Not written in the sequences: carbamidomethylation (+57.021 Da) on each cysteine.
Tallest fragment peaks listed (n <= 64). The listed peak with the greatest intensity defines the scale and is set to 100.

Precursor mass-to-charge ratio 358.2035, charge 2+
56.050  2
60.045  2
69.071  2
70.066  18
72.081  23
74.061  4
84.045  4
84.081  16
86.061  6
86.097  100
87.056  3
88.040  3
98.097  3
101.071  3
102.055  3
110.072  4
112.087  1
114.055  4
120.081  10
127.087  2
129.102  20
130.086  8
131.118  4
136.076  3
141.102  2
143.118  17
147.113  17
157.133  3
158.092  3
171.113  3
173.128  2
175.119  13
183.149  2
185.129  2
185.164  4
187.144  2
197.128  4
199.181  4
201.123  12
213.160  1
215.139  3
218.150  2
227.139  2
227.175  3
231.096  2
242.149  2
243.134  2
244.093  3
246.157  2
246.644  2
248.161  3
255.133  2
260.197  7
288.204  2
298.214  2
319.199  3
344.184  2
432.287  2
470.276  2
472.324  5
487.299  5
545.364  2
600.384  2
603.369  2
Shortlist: unknown
Neutral mass: 714.392 Da

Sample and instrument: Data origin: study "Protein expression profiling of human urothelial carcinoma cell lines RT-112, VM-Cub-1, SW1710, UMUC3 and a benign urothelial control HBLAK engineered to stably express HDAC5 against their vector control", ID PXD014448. Sample organism: Homo sapiens. Proteolytic enzyme: trypsin. Acquisition: HCD on Q Exactive.